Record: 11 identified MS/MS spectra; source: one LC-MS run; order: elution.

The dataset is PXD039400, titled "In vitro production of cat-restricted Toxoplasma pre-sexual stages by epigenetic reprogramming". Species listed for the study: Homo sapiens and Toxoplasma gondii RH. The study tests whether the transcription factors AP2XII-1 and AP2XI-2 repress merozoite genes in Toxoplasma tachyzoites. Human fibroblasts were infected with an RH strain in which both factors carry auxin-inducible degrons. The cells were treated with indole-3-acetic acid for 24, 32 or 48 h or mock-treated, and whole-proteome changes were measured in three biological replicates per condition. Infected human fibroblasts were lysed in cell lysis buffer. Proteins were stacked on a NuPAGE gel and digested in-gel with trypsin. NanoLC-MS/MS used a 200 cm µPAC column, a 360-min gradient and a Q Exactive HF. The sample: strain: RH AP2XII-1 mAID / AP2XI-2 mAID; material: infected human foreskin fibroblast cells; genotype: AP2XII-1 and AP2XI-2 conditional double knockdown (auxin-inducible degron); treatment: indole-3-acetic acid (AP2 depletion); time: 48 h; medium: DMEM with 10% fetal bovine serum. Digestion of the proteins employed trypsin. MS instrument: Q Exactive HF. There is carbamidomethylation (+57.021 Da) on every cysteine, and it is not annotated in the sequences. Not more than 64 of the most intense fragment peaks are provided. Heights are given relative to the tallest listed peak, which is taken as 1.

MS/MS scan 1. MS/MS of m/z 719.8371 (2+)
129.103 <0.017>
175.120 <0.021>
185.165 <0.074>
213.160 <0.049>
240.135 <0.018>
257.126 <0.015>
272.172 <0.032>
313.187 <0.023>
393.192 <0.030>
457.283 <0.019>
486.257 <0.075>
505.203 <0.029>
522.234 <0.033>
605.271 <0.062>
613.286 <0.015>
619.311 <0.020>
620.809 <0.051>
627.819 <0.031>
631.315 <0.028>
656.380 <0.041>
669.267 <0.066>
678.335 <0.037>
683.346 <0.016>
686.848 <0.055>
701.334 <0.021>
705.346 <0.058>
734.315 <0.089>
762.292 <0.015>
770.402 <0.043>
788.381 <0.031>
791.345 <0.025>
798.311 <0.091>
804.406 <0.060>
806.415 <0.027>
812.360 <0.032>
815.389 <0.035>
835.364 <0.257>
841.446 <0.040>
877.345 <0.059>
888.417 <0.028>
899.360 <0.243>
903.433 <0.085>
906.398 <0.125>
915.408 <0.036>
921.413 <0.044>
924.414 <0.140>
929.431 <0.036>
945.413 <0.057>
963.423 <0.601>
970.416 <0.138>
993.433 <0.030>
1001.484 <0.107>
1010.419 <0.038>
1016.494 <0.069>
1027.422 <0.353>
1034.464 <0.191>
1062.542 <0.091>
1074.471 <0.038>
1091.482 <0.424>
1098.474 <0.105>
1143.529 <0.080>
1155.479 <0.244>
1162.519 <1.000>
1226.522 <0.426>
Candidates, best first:
1) LVAGAGATEM[Oxidation]EMSR [confident, 99%]
Fragment matches: 175.120 (y1) | 185.165 (a2) | 213.160 (b2) | 257.126 (internal AGAG) | 393.192 (y3) | 505.203 (y4-17) | 522.234 (y4) | 605.271 (y5-64) | 669.267 (y5) | 734.315 (y6-64) | 770.402 (b9) | 798.311 (y6) | 835.364 (y7-64) | 899.360 (y7) | 906.398 (y8-64) | 963.423 (y9-64) | 1027.422 (y9) | 1034.464 (y10-64) | 1091.482 (y11-64) | 1098.474 (y10) | 1155.479 (y11) | 1162.519 (y12-64) | 1226.522 (y12)

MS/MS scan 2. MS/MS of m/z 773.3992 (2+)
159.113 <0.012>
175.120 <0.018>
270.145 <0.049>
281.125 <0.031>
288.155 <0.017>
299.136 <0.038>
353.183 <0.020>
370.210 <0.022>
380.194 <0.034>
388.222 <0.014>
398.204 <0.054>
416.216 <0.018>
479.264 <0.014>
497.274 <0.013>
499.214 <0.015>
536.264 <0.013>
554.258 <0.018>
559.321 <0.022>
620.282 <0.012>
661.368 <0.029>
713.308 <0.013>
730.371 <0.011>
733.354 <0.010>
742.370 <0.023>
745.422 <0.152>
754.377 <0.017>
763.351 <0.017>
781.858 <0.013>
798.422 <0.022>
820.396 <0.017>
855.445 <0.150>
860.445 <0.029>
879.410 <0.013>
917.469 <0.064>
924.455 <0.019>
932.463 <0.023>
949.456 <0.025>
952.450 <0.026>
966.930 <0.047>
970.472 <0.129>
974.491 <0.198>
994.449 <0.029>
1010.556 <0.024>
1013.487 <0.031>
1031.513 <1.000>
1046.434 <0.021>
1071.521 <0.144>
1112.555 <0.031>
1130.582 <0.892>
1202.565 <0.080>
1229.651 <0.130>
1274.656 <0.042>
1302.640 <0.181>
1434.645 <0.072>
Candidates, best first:
1) GGTTVVGGGDSVAAIER [confident, 99%]
Fragment matches: 175.120 (y1) | 299.136 (b4-18) | 388.222 (a5) | 398.204 (b5-18) | 416.216 (b5) | 497.274 (b6-18) | 559.321 (y5) | 745.422 (y7) | 860.445 (y8) | 917.469 (y9) | 974.491 (y10) | 1031.513 (y11) | 1130.582 (y12) | 1229.651 (y13)

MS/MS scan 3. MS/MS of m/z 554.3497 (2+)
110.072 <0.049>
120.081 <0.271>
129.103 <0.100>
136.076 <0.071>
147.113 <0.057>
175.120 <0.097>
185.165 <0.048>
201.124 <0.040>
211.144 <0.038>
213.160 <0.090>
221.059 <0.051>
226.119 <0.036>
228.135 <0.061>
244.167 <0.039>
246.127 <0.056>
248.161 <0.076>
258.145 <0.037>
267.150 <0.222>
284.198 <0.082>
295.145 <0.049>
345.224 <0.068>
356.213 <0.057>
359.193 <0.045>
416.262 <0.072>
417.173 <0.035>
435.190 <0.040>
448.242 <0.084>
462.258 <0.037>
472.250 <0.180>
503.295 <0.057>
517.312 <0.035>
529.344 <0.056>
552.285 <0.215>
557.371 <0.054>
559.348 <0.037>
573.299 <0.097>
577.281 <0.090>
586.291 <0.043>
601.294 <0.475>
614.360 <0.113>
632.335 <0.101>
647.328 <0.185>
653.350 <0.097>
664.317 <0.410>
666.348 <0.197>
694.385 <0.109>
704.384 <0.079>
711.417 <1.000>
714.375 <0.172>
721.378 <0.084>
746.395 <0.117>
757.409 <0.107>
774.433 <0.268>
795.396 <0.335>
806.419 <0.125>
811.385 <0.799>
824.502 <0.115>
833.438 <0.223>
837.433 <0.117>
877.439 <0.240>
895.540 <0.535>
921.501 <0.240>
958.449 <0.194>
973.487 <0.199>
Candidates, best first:
1) VLALPPQTLR [confident, 99%]
Fragment matches: 175.120 (y1) | 185.165 (a2) | 213.160 (b2) | 284.198 (b3) | 356.213 (y6^2) | 517.312 (y4) | 614.360 (y5) | 694.385 (y6-17) | 711.417 (y6) | 824.502 (y7) | 895.540 (y8)

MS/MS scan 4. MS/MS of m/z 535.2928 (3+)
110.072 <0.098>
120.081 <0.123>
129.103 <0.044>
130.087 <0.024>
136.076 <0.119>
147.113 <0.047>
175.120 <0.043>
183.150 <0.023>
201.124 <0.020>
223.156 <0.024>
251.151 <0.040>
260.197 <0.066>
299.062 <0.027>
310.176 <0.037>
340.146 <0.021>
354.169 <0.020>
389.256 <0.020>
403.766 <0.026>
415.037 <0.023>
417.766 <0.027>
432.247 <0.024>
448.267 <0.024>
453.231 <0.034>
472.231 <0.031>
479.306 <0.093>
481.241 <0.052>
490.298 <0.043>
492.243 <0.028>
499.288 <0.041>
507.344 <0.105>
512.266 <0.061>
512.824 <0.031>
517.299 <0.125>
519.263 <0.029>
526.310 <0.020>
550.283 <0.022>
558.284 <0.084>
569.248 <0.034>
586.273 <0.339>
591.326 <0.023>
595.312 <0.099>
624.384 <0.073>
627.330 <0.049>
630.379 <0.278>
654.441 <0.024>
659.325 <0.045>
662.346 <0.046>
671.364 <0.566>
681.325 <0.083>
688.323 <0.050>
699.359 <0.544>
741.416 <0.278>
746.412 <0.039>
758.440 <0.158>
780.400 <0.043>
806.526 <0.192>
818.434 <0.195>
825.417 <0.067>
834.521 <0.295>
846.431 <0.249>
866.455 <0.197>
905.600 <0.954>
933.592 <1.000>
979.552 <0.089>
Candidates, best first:
1) WRENLFQLEQLK [confident, 99%]
Fragment matches: 120.081 (immonium F) | 129.103 (y1-18) | 130.087 (y1-17) | 147.113 (y1) | 260.197 (y2) | 472.231 (b3) | 499.288 (y4-18) | 517.299 (y4) | 569.248 (b4-17) | 586.273 (b4) | 630.379 (y5) | 671.364 (a5) | 699.359 (b5) | 741.416 (y6-17) | 758.440 (y6) | 818.434 (a6) | 846.431 (b6)

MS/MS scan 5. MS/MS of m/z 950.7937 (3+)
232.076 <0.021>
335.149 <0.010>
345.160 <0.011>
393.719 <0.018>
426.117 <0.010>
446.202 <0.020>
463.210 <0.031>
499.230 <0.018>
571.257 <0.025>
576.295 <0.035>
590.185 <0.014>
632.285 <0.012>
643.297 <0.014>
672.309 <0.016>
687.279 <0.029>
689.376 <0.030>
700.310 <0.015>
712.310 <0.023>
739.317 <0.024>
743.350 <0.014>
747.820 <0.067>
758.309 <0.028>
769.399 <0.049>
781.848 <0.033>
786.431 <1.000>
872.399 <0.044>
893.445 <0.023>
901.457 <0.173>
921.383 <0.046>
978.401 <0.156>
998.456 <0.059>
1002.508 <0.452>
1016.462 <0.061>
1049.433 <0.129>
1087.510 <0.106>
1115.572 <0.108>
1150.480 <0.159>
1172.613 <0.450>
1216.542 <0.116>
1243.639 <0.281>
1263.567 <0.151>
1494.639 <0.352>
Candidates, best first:
1) ACLTAGYAHAAEYDIAGITDPLLQCR [confident, 99%]
Fragment matches: 232.076 (b2) | 335.149 (y2) | 345.160 (b3) | 393.719 (y6^2) | 446.202 (b4) | 463.210 (y3) | 499.230 (b5-18) | 576.295 (y4) | 689.376 (y5) | 747.820 (b14^2) | 769.399 (y6-17) | 786.431 (y6) | 901.457 (y7) | 998.456 (b10-18) | 1002.508 (y8) | 1016.462 (b10) | 1087.510 (b11) | 1172.613 (y10) | 1216.542 (b12) | 1243.639 (y11) | 1494.639 (b14)

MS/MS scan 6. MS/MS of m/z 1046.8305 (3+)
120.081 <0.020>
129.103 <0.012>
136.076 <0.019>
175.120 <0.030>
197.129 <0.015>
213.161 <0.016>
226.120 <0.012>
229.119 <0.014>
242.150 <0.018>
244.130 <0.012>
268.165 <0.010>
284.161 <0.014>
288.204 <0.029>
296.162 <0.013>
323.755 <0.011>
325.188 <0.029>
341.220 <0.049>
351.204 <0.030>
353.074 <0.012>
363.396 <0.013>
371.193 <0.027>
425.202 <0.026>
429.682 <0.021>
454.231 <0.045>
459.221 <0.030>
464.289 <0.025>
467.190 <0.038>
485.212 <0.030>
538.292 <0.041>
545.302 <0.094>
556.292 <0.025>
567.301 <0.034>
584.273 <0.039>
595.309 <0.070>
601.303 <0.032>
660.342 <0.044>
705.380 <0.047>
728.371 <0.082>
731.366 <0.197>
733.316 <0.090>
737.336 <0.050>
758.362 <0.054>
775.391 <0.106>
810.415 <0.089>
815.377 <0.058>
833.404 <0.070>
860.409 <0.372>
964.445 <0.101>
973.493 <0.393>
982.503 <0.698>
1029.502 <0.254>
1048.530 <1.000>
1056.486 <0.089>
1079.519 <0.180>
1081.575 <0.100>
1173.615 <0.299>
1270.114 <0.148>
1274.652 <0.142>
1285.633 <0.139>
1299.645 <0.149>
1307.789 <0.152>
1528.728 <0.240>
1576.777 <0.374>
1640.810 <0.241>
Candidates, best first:
1) AATSGNVFSFAGSHVEGNMTSLIEADQEIR [fairly confident, 90%]
Fragment matches: 120.081 (immonium F) | 175.120 (y1) | 226.120 (b3-18) | 244.130 (b3) | 288.204 (y2) | 371.193 (internal QEI) | 545.302 (y4) | 584.273 (b7-17) | 601.303 (b7) | 660.342 (y5) | 731.366 (y6) | 860.409 (y7) | 964.445 (b10-18) | 973.493 (y8) | 1173.615 (y10) | 1274.652 (y11) | 1576.777 (y14)

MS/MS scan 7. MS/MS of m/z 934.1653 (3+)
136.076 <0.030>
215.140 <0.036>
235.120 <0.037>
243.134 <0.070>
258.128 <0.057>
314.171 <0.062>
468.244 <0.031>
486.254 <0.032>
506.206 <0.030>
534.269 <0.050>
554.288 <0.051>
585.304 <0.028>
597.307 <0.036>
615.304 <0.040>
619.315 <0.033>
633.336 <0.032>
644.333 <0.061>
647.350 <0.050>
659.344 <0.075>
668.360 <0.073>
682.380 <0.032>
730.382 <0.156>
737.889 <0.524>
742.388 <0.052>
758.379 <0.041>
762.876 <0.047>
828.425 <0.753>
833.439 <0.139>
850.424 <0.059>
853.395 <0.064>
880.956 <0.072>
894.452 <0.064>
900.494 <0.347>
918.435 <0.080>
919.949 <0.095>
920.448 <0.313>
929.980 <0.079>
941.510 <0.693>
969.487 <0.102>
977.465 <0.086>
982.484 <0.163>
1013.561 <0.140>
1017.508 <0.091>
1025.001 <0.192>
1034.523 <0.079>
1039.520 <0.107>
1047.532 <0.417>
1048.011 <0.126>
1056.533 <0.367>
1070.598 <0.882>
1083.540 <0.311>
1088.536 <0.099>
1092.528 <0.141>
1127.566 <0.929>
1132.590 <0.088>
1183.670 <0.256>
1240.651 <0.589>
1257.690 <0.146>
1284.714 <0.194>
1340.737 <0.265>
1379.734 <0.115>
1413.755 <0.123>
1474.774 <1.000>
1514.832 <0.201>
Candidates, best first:
1) IEAVDSLLTVGLDPHIADLPSPATAER [fairly confident, 90%]
Fragment matches: 215.140 (a2) | 235.120 (internal PH) | 243.134 (b2) | 314.171 (b3) | 534.269 (internal PHIAD) | 615.304 (b6) | 644.333 (y6) | 647.350 (internal PHIADL) | 737.889 (y14^2) | 828.425 (y8) | 929.980 (y18^2) | 941.510 (y9) | 1039.520 (y10-17) | 1056.533 (y10) | 1127.566 (y11) | 1240.651 (y12) | 1474.774 (y14)

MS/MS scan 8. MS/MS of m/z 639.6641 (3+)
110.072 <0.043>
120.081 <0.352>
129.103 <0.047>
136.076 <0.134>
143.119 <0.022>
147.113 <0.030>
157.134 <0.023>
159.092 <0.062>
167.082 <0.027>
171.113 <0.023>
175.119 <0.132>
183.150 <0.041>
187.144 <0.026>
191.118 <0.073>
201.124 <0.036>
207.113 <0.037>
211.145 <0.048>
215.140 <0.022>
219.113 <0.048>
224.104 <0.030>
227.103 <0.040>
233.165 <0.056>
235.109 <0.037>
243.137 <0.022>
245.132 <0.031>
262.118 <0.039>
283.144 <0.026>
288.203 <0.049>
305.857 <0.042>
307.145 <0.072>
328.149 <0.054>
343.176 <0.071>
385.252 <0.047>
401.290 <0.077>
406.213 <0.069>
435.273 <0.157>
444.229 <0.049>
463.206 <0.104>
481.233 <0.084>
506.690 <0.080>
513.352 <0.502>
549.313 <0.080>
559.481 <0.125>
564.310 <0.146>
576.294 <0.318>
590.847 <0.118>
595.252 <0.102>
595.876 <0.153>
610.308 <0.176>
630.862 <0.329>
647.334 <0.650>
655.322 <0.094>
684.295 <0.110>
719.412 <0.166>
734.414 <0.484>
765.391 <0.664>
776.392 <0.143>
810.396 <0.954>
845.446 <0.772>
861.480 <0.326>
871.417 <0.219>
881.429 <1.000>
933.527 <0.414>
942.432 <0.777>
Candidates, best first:
1) DKNFTVAFLAYALCQR [fairly confident, 90%]
Fragment matches: 120.081 (immonium F) | 136.076 (immonium Y) | 175.119 (y1) | 227.103 (b2-17) | 463.206 (y3) | 576.294 (y4) | 647.334 (y5) | 776.392 (b7) | 810.396 (y6) | 881.429 (y7)

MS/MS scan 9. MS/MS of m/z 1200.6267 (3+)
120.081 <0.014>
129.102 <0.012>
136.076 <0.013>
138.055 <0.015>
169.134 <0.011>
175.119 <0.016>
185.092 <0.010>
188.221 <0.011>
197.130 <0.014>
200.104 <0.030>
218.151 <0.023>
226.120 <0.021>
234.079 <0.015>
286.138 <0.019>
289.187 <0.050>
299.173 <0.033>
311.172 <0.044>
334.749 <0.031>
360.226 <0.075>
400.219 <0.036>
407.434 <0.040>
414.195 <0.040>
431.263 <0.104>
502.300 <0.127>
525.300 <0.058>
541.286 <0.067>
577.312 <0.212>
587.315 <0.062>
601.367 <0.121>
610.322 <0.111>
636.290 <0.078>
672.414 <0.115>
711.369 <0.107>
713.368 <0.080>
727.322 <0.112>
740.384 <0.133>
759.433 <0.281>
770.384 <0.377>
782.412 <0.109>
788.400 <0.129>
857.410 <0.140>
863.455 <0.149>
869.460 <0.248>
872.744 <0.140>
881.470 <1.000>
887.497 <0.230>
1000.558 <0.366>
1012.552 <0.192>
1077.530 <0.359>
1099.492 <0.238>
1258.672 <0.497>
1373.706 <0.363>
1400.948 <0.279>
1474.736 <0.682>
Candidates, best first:
1) GAAVDPVTGLPVNFSAATVLSSATDGNSLQSAVAAAAAK [fairly confident, 90%]
Fragment matches: 120.081 (immonium F) | 129.102 (y1-18) | 169.134 (internal PV-28) | 197.130 (internal PV) | 200.104 (b3) | 218.151 (y2) | 286.138 (internal AVD) | 289.187 (y3) | 299.173 (b4) | 311.172 (internal PVN) | 360.226 (y4) | 400.219 (internal LQSA) | 414.195 (b5) | 431.263 (y5) | 502.300 (y6) | 601.367 (y7) | 610.322 (b7) | 672.414 (y8) | 711.369 (b8) | 759.433 (y9) | 863.455 (b10-18) | 881.470 (b10) | 887.497 (y10) | 1258.672 (y14) | 1373.706 (y15) | 1474.736 (y16)

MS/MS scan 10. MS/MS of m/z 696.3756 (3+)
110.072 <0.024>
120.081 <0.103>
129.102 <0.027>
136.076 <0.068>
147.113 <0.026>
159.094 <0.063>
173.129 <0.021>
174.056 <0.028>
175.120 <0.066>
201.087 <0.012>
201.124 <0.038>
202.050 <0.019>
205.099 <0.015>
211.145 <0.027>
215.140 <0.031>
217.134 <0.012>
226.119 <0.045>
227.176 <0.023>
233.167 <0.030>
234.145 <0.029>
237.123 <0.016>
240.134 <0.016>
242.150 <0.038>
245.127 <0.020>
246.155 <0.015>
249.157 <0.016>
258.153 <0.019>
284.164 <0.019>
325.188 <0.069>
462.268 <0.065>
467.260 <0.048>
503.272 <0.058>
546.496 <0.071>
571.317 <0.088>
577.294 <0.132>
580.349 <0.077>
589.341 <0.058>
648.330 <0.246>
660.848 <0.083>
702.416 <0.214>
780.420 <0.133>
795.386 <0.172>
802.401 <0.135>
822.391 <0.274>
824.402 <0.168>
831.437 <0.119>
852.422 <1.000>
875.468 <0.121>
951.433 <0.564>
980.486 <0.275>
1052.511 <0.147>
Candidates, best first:
1) ITPQVAALAELQGFADTVSR [fairly confident, 90%]
Fragment matches: 120.081 (immonium F) | 173.129 (internal TV-28) | 175.120 (y1) | 201.087 (internal AE) | 201.124 (internal TV) | 205.099 (internal GF) | 215.140 (b2) | 226.119 (internal PQ) | 242.150 (internal LQ) | 245.127 (y2-17) | 325.188 (internal PQV) | 462.268 (y4) | 467.260 (internal PQVAA) | 577.294 (y5) | 580.349 (internal PQVAAL) | 648.330 (y6) | 852.422 (y8) | 980.486 (y9)

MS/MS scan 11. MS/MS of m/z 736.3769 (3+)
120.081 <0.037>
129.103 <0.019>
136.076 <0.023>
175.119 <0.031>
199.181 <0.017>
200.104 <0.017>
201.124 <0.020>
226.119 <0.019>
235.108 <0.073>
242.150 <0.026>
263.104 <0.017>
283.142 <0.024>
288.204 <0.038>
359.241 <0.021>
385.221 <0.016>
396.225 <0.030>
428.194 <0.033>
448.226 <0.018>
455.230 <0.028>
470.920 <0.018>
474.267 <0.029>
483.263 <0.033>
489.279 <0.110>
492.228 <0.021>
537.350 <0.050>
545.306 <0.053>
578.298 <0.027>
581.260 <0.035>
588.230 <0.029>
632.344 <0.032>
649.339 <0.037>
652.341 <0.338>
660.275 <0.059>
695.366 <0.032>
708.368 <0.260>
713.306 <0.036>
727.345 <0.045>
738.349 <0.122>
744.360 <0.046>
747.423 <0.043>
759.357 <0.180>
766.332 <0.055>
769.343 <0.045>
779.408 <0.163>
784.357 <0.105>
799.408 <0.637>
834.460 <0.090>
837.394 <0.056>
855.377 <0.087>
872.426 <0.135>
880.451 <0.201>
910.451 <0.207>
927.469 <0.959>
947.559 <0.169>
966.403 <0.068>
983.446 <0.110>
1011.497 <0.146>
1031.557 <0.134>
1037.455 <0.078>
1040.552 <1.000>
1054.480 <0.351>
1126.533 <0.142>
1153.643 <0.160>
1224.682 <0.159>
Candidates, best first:
1) GPQLSDDAAQAIIQFYSNIR [confident, 99%]
Fragment matches: 120.081 (immonium F) | 136.076 (immonium Y) | 175.119 (y1) | 200.104 (internal AQ) | 201.124 (internal LS) | 226.119 (internal PQ) | 242.150 (internal QL) | 283.142 (b3) | 288.204 (y2) | 385.221 (y3-17) | 396.225 (b4) | 455.230 (y7-18^2) | 483.263 (b5) | 489.279 (y4) | 581.260 (b6-17) | 652.341 (y5) | 713.306 (b7) | 766.332 (b8-18) | 784.357 (b8) | 799.408 (y6) | 855.377 (b9) | 910.451 (y7-17) | 927.469 (y7) | 966.403 (b10-17) | 983.446 (b10) | 1037.455 (b11-17) | 1040.552 (y8) | 1054.480 (b11) | 1153.643 (y9) | 1224.682 (y10)